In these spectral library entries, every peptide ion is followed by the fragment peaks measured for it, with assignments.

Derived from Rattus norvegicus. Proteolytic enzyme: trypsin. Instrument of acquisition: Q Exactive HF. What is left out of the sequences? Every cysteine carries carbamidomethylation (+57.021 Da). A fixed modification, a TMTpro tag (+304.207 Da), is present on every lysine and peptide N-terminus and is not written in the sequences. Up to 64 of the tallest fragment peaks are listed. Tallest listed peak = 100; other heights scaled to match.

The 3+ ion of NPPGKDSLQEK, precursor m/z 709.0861
110.071|11.2
175.119|7.0
230.170|18.2
233.180|9.2
305.215|13.9 tag ion
323.226|13.4
388.288|6.5
391.263|7.9 a1
419.258|57.8 b1
451.320|19.4 y1
516.311|5.4 b2
532.342|6.2
548.373|10.1
580.362|9.5 y2
645.426|19.1
703.083|4.1 precursor-H2O+++
717.421|7.1
747.400|5.7
799.464|26.5 internal-PPGKD
821.507|5.7 y4
844.995|4.3 y10-H2O++
845.482|7.2 y10-NH3++
908.538|47.9 y5
1023.565|16.8 y6
1056.576|12.4
1062.595|13.1
1094.559|12.3
1102.686|6.3 b5
1217.714|32.8 b6
1255.651|13.2
1260.660|26.9
1304.745|5.6 b7
1309.725|20.3
1352.806|10.3
1398.755|4.3
1408.793|11.5
1448.808|9.0
1453.823|4.3
1479.830|14.5
1512.891|6.2 y8
1528.837|5.2
1533.854|4.8
1545.858|41.5
1549.870|25.7
1551.875|15.0
1609.942|18.5 y9
1674.934|4.1 b10
1706.994|100.0 y10
1785.945|4.2
1795.973|5.2
1801.970|5.6
1803.973|12.8
1809.994|7.5
1814.009|10.8
1817.006|5.2
1821.036|5.3
1893.073|5.1
1946.087|12.1
1951.101|18.9
1964.110|70.0
1968.123|72.7
2107.219|8.2
2124.244|77.7
2676.487|6.1
Conf.: very high

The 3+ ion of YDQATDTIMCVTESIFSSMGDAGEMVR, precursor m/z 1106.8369
120.081|5.4 imm F
138.055|6.4
175.119|18.7 y1
201.123|4.7 internal-VT
204.087|5.2
231.098|3.4 internal-TE
232.111|5.4 internal-CV-CO
260.107|4.2 internal-CV
274.188|5.1 y2
292.078|7.9 internal-MC
300.120|14.0 internal-TDT-H2O
300.138|3.4
312.156|4.1
318.130|4.8 internal-TDT
343.143|10.1 internal-CVT-H2O
361.154|5.4 internal-CVT
405.228|10.1 y3
413.201|3.1
451.320|5.5
468.278|5.7 b1
474.185|5.7
492.194|3.4 internal-MCVT
534.271|4.1 y4
591.292|13.2 y5
662.329|48.2 y6
711.364|19.6 b3
777.355|11.2 y7
782.401|41.3 b4
834.378|39.1 y8
865.439|4.1 b5-H2O
883.448|27.4 b5
965.418|23.2 y9
980.464|6.5 b6-H2O
998.476|32.8 b6
1052.449|31.0 y10
1055.498|6.1
1063.501|10.1
1064.598|3.1
1071.530|5.1 a7
1081.513|74.7 b7-H2O
1090.576|3.7
1099.523|100.0 b7
1139.482|50.4 y11
1165.602|18.7
1168.580|3.9
1184.612|8.3 a8
1194.597|84.9 b8-H2O
1212.608|74.1 b8
1268.542|5.0 y12-H2O
1286.551|88.8 y12
1343.649|55.7 b9
1394.661|3.3
1399.636|18.3 y13
1412.669|15.4
1475.682|3.1 a10
1486.667|28.9 y14
1503.679|15.7 b10
1511.735|9.2
1602.748|8.7 b11
1615.710|10.4 y15
1703.792|9.4 b12
1716.757|16.1 y16
1815.821|5.2 y17
1901.857|3.0 b14-H2O
Conf.: very high